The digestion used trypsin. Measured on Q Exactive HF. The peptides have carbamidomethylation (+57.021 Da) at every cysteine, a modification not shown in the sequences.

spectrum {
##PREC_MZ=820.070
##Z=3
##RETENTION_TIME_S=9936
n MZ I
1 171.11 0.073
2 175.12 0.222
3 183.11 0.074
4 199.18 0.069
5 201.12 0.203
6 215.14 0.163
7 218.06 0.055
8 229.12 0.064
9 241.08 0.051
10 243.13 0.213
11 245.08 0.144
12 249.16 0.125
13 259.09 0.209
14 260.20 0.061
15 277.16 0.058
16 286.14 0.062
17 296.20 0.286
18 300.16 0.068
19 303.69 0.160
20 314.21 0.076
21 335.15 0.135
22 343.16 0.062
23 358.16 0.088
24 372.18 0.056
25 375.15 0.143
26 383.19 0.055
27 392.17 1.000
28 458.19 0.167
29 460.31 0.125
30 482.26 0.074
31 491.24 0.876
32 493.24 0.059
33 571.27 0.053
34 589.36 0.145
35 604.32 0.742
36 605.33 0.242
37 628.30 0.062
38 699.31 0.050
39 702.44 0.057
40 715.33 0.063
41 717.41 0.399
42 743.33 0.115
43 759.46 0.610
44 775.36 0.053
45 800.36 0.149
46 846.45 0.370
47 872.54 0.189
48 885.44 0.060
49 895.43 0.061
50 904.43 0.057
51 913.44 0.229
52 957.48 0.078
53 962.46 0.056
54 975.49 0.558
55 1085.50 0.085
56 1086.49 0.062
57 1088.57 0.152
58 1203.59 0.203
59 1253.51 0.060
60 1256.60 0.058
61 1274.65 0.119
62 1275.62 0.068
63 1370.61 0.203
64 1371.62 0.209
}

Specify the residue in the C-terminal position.
Arginine, i.e. R.

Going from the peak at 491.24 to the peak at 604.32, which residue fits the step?
The two peaks differ by 113.08; this matches leucine or isoleucine (L/I), residue mass 113.08.

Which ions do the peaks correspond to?
* 171.11 = int. GI
* 175.12 = y1
* 201.12 = int. DI-28
* 215.14 = int. IE-28
* 218.06 = int. GC
* 229.12 = int. DI
* 241.08 = int. EE-18
* 243.13 = int. IE
* 249.16 = a2
* 259.09 = int. EE
* 277.16 = b2
* 286.14 = int. IGD
* 300.16 = int. ADI
* 335.15 = y2
* 343.16 = int. GIGD
* 358.16 = int. DIE
* 372.18 = int. IEE
* 375.15 = y3-17
* 392.17 = y3
* 491.24 = y4
* 604.32 = y5
* 717.41 = y6
* 743.33 = b6
* 800.36 = b7
* 846.45 = y7
* 895.43 = b8-18
* 913.44 = b8
* 957.48 = y8-18
* 975.49 = y8
* 1085.50 = b10
* 1088.57 = y9
* 1203.59 = y10
* 1274.65 = y11
* 1370.61 = b13
* 1371.62 = b13 M+1

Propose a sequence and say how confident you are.
IYGDFFGIGDVADIEELLVGCR
Match probability: 99%
Alternative assignments: none

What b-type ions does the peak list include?
b2, b6, b7, b8, b10 and b13.

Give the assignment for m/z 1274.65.
The m/z 1274.65 peak is y11, meaning the last 11 residues (ADIEELLVGCR), charge 1+.

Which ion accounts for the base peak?
At m/z 392.17 the ion is y3, which denotes the last 3 residues (GCR), charge 1+.